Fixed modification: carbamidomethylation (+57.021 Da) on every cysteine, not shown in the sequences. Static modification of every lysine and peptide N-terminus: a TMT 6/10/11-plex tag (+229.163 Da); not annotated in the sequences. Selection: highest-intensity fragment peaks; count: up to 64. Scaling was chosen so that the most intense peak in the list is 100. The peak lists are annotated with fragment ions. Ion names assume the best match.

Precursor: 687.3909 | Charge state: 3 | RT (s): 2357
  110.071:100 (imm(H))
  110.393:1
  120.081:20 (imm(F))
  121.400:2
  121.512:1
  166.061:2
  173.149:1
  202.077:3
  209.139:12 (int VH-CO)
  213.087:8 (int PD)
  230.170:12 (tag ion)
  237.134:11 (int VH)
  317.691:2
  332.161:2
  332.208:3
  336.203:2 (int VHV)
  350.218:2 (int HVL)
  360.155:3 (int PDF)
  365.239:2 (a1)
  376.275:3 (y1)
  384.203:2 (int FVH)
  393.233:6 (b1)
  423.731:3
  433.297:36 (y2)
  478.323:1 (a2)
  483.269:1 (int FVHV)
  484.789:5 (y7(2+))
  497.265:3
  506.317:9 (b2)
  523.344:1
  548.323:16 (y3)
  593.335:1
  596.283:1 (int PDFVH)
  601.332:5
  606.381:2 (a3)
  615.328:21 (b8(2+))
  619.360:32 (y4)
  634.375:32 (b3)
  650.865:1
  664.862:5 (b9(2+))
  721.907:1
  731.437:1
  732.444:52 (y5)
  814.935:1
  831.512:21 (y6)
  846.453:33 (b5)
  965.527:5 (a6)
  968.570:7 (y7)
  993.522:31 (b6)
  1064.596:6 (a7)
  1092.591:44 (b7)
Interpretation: YIQPDFVHVLADGK 99%
Modified residues: only the fixed ones
Explained intensity: 94%
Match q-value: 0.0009
Protein match: Fe-S cluster assembly ATPase SufC (sufC, A0A411DRM2)
Termini: one end was not made by the enzyme
Order taken from the database: P4-D5

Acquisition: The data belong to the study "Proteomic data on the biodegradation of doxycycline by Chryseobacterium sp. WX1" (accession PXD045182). Biological source: Chryseobacterium sp. P567. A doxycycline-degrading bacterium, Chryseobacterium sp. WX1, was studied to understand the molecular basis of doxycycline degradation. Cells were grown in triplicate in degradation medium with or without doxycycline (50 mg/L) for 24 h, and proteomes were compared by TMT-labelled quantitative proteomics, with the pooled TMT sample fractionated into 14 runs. The sample: strain: WX1; material: cells; time: 24 h; medium: doxycycline degradation medium. Protein cleavage by trypsin. MS2 spectra: HCD, acquired on Orbitrap Exploris 480.